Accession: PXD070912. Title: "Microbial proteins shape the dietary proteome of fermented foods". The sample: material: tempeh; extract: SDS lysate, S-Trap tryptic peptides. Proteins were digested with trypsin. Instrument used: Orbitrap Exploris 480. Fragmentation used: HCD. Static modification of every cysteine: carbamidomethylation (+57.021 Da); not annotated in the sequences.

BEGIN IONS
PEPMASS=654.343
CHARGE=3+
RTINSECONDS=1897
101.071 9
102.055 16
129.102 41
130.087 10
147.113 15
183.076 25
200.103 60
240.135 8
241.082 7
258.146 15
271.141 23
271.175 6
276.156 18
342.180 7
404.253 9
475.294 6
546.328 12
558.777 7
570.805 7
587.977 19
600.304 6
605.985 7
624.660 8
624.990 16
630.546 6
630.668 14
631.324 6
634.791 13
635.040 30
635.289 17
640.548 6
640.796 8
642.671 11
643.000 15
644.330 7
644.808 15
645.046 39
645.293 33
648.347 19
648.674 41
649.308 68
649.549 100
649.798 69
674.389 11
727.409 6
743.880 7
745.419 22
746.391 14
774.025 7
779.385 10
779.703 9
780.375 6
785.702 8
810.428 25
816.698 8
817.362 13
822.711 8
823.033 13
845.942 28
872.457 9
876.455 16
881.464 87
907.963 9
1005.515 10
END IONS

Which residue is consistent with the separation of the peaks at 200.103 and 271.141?
The match is alanine (A): gap 71.038, residue mass 71.037.

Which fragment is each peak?
147.11	y1
276.16	y2
404.25	y3
475.29	y4
546.33	y5
674.39	y6
745.42	y7
876.46	y8
1005.52	y9
746.39	y13(2+)
810.43	y14(2+)
845.94	y15(2+)
881.46	y16(2+)
587.98	y16(3+)
630.67	y17(3+)
200.10	b2
271.14	b3
342.18	b4
727.41	b7
644.33	b12(2+)
743.88	b14(2+)
779.39	b15(2+)
907.96	b17(2+)
129.10	y1-18
130.09	y1-17
258.15	y2-18
558.78	y10-17(2+)
872.46	y16-18(2+)
183.08	b2-17
648.35	parent-18(3+)
648.67	parent-17(3+)
271.18	internal-AAK
101.07	imm(Q)
102.06	imm(E)

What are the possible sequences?
AQAAKEKTQEMAQAAKEK
Estimated probability: 99%